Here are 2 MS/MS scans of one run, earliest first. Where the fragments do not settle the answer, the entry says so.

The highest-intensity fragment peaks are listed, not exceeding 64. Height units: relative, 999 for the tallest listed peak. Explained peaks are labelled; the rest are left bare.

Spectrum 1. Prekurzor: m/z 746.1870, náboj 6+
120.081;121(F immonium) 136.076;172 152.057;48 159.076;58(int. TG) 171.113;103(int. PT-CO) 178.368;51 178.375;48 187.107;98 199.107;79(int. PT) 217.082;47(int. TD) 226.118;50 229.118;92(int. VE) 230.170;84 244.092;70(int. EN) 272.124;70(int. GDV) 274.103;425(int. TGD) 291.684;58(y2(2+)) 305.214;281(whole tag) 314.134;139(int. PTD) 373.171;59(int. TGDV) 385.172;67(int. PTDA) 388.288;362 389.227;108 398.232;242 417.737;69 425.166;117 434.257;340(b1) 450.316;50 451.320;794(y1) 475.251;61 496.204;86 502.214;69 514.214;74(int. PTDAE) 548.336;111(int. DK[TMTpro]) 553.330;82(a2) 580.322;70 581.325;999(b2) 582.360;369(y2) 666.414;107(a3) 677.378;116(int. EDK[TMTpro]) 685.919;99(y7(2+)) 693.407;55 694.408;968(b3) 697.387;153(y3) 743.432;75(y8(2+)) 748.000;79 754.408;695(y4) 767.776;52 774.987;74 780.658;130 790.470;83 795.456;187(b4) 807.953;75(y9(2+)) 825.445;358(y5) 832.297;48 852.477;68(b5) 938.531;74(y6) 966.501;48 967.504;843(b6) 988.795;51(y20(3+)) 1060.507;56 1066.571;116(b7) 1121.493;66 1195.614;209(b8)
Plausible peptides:
* [TMTpro]-EFITGDVEPTDAES[Phospho]AWHSENEEEDK[TMTpro]LAGDMK[TMTpro] (prob. 40%)
* [TMTpro]-EFITGDVEPTDAESAWHS[Phospho]ENEEEDK[TMTpro]LAGDMK[TMTpro] (prob. 35%)
* [TMTpro]-EFITGDVEPT[Phospho]DAESAWHSENEEEDK[TMTpro]LAGDMK[TMTpro] (prob. 20%)
The peaks do not settle the modification site.

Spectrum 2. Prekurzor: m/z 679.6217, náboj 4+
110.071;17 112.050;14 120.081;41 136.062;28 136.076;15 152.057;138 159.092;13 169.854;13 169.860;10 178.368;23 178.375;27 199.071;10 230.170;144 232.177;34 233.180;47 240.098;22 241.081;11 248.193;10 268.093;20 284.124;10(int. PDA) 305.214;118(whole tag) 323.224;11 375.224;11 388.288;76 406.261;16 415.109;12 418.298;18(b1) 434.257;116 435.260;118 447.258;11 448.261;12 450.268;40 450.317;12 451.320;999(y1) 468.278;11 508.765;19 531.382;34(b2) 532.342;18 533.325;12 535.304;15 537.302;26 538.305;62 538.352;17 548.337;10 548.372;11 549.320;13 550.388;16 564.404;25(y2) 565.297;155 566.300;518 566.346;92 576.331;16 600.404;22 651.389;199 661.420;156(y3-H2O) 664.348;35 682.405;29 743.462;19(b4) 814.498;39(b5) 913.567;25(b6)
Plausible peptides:
* [TMTpro]-LLPDAVLEQLTTAS[Phospho]EADIK[TMTpro] (prob. 35%)
* [TMTpro]-LLPDAVLEQLT[Phospho]TASEADIK[TMTpro] (prob. 15%)
* [TMTpro]-LLPDAVLEQLTT[Phospho]ASEADIK[TMTpro] (prob. 15%)
The peaks do not settle the modification site.

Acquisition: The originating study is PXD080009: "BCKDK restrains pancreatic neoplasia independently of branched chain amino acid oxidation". This sample is of Mus musculus origin. Mouse pancreas tissue from a KRAS G12D PanIN model was analysed to study the role of BCKDK and BCKDH complex loss in pancreatic neoplasia. Phosphopeptides were enriched and quantified with TMT 16-plex labelling. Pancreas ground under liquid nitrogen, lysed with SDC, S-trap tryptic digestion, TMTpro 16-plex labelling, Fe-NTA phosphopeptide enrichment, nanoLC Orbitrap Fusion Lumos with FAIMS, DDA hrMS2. Conditions of this sample: material: pancreas tissue; extract: phosphopeptide enrichment (Fe-NTA). Proteins were digested with trypsin. Note that the data were acquired on Orbitrap Fusion Lumos with HCD fragmentation.